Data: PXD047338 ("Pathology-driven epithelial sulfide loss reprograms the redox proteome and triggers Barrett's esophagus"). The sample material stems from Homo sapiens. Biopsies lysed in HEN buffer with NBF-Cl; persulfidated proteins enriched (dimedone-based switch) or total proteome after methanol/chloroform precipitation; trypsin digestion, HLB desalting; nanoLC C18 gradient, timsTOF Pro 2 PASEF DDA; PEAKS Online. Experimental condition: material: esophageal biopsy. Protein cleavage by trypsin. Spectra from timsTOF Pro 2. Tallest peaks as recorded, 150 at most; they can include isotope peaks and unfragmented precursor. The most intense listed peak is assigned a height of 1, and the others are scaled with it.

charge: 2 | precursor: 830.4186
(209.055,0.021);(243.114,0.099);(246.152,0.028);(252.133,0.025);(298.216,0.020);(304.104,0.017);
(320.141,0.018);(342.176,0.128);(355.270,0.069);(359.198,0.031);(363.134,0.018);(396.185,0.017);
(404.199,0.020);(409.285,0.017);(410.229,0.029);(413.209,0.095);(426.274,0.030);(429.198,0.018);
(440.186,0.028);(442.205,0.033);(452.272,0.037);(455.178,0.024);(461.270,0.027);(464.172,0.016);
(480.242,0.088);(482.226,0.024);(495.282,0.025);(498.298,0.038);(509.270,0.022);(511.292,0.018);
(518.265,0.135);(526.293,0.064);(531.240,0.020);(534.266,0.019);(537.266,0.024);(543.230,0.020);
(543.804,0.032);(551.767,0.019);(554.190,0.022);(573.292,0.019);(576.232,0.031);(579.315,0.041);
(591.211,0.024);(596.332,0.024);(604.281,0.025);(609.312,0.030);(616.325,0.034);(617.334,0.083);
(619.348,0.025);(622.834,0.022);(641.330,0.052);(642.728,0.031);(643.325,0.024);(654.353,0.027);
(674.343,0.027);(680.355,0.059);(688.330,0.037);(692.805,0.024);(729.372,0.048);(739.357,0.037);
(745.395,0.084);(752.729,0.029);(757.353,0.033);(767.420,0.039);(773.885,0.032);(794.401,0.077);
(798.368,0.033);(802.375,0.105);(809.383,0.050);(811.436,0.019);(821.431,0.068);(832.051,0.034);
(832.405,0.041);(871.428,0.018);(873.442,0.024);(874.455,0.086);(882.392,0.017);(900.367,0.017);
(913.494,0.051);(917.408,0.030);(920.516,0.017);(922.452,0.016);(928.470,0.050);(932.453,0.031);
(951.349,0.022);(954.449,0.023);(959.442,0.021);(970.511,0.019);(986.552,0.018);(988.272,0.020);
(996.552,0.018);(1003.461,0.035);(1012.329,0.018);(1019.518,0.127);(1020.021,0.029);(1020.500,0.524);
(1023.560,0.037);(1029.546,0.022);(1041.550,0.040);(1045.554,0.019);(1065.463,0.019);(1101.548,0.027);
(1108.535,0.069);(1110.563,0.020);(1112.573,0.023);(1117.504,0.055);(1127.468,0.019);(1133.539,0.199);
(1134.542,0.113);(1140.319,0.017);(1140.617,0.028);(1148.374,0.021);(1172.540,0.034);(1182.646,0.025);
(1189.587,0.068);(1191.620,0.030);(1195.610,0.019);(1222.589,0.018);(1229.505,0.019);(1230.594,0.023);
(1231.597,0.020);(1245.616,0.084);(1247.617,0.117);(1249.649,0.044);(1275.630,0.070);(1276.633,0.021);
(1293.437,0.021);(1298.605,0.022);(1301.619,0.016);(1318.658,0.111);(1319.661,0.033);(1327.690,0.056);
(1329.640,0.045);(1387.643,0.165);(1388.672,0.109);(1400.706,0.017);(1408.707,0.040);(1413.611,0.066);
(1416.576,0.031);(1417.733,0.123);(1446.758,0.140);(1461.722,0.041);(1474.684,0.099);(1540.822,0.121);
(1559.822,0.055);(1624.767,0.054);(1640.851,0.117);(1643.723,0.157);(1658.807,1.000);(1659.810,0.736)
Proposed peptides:
* NQVALNPQ(deam)NTVFDAK | more likely than not
* NQVALN(deam)PQNTVFDAK | less likely
* NQVALNPQN(deam)TVFDAK | less likely
Too few site-determining ions to place the modification firmly.
Protein match: Heat shock 70 kDa protein 1A (HSPA1A, P0DMV8) | Location: 57-71 | Organism: Homo sapiens
Fragment matches for the leading candidate:
| m/z | ion |
|---|---|
| 342.176 | b3 |
| 396.185 | b4-NH3 |
| 413.209 | b4 |
| 480.242 | y4 |
| 498.298 | a5 |
| 509.270 | b5-NH3 |
| 526.293 | b5 |
| 579.315 | y5 |
| 680.355 | y6 |
| 688.330 | PQ(deam)NTVF internal |
| 794.401 | y7 |
| 821.431 | p-H2O++ |
| 1003.461 | y9-NH3 |
| 1020.500 | y9 |
| 1117.504 | y10-NH3 |
| 1230.594 | y11-NH3 |
| 1231.597 | y11-NH3 isotope |
| 1247.617 | y11 |
| 1301.619 | y12-NH3 |
| 1318.658 | y12 |
| 1319.661 | y12 isotope |
| 1327.690 | b12 |
| 1400.706 | y13-NH3 |
| 1417.733 | y13 |